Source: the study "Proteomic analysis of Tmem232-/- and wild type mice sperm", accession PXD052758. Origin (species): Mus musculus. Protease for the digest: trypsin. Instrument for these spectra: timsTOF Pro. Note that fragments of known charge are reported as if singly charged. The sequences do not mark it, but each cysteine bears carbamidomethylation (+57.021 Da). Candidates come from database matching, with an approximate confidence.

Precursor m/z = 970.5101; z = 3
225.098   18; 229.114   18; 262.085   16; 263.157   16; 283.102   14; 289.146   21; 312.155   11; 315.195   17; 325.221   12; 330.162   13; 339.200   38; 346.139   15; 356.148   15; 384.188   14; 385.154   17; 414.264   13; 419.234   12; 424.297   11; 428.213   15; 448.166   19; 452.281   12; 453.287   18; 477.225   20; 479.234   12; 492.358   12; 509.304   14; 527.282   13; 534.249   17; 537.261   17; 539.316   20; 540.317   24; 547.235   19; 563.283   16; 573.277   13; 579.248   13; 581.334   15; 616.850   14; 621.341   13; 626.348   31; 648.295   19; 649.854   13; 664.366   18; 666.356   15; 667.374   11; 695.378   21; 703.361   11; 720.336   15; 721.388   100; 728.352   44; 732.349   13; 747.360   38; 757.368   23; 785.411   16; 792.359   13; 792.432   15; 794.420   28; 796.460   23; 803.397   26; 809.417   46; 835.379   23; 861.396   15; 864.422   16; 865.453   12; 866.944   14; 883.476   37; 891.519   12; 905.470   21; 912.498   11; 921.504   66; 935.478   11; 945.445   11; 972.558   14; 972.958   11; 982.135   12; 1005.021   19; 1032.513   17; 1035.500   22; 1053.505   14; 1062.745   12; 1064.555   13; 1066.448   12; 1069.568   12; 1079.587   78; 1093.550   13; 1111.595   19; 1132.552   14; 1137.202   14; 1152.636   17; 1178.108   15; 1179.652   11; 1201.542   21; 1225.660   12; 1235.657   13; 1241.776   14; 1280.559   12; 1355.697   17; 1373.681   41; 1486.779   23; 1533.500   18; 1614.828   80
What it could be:
1. LGAPISSGLSDLFDLTSGVGTLSGSYVAPK, near certain, 98%
Monoisotopic mass: 2908.5070 Da
Error: +0.5 ppm
Bond coverage: 15 of 29
From protein: AP-1 complex subunit beta-1 (Ap1b1, O35643)
Position in protein: 688-717
Organism: Mus musculus
Measured neutral mass: 2908.508 Da
Order taken from the database: L1-P4, G8-L9, D11-L12, F13-D14, T16-S17, G18-V19, G20-T21, L22-S23, S25-Y26, V27-K30
Fragment assignments: 312.155 = int(DLT-H2O), 330.162 = int(DLT), 339.200 = b4, 414.264 = y4, 452.281 = b5, 539.316 = b6, 626.348 = b7, 664.366 = y6, 703.361 = y15-H2O++, 721.388 = y7, 796.460 = b9, 883.476 = b10, 921.504 = y9, 1005.021 = y20-H2O++, 1079.587 = y11, 1111.595 = b12, 1235.657 = y13, 1355.697 = b14-H2O, 1373.681 = b14, 1486.779 = b15